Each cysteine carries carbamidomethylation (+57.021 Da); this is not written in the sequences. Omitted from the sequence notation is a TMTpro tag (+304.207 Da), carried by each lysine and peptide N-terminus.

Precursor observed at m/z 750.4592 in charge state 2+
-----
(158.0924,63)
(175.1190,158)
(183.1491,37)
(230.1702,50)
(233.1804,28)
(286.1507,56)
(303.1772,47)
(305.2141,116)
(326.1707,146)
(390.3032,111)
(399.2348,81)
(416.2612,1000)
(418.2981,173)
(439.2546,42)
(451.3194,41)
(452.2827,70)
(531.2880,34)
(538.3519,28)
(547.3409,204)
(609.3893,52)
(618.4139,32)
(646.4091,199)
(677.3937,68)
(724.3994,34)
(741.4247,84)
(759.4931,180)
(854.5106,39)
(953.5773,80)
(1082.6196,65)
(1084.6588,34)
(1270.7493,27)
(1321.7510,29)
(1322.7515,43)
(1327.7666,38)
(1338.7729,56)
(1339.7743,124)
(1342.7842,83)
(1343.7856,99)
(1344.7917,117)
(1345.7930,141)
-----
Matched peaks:
158.09 y1-NH3
175.12 y1
286.15 y3-NH3
303.18 y3
305.21 tag ion
326.17 internal PID
390.30 a1
399.23 y4-NH3
416.26 y4
418.30 b1
439.25 internal EVLP
531.29 y5
547.34 b2
618.41 a3
646.41 b3
724.40 y7-NH3
741.42 y7
759.49 b4
854.51 y8
953.58 y9
1082.62 y10
1084.66 b7
ID: IEVLPIDIGAR
Confidence: 0.99
Could also be: -
Elemental formula: C62[13C]7H119N15[15N]2O19; Calculated mass: 1498.9044 Da; Precursor mass error: -0.3 ppm; Cleavages seen: 8 of 10; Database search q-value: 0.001

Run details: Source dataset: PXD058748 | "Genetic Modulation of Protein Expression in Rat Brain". The biological material was derived from Rattus norvegicus. Conditions of this sample: material: whole brain. Proteolysis was carried out with trypsin. Data were collected with HCD fragmentation on Orbitrap Fusion.